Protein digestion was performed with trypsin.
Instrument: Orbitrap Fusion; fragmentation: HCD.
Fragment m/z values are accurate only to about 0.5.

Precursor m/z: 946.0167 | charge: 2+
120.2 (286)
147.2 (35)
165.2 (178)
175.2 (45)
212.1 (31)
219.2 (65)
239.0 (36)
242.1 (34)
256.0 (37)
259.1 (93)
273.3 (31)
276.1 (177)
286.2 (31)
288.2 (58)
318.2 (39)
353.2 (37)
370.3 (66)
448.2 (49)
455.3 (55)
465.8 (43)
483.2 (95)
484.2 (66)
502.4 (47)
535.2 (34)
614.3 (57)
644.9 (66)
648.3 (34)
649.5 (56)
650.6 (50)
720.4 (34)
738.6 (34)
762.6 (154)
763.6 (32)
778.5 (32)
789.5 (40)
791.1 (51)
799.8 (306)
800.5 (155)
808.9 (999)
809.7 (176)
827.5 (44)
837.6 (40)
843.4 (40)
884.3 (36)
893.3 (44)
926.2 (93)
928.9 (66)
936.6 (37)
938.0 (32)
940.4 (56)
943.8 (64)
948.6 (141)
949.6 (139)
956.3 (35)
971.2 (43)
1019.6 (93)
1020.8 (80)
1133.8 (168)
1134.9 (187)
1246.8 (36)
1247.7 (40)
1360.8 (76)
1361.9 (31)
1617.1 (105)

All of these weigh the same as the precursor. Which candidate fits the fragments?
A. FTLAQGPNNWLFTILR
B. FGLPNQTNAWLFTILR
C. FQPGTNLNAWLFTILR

C, which is FQPGTNLNAWLFTILR. The counts of b and y ions that match are 7 for A, 11 for B and 14 for C.

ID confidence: 0.99
Fragment annotation: y1 (175.2), b2-NH3 (259.1), b2 (276.1), y2 (288.2), y4 (502.4), y5 (649.5), y6 (762.6), y6 M+1 (763.6), y14-H2O++ (799.8), y14++ (808.9), y7 (948.6), y8 (1019.6), y9 (1133.8), y10 (1246.8), y11 (1360.8), y11 M+1 (1361.9)